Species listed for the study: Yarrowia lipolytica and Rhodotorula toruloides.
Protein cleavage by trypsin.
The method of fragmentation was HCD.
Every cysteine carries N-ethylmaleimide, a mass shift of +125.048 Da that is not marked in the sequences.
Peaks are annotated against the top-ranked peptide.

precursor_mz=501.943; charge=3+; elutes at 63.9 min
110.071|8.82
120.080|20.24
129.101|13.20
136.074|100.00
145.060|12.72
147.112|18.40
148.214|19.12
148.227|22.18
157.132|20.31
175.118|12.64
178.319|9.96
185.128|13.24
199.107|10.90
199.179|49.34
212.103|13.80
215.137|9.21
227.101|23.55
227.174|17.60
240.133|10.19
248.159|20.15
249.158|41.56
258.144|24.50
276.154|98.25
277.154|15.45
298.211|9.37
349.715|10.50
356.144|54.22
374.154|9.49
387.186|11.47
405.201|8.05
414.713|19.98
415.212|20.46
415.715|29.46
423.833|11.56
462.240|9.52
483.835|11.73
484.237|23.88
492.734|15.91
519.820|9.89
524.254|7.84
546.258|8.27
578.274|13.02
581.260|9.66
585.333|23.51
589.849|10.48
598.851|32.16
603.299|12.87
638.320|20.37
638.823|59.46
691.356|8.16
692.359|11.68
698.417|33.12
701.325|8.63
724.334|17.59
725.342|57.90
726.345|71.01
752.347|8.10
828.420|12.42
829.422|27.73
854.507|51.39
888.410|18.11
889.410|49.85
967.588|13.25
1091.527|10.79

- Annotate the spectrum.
  147.112 [y(1)+ +K], 585.333 [y(5)+], 698.417 [y(6)+ +I], 349.715 [y(6)++], 854.507 [y(8)+ +GV], 967.588 [y(9)+ +L], 519.820 [y(10)++ +A], 598.851 [y(12)++ +GT], 145.060 [b(2)+ +SG], 129.101 [y(1)-H2O+], 589.849 [y(12)-H2O++], 110.071 [imm H], 136.074 [imm Y]

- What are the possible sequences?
  * SGYGTALGVITSLHK | almost certain

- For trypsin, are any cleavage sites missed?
  Missed cleavages: none.

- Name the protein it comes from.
  RHTO0S06e09538g1_1 (RHTO0S_06e09538g, A0A061AX21, Rhodotorula toruloides), residues 209 to 223 (not unique: other genes encoding it, 2).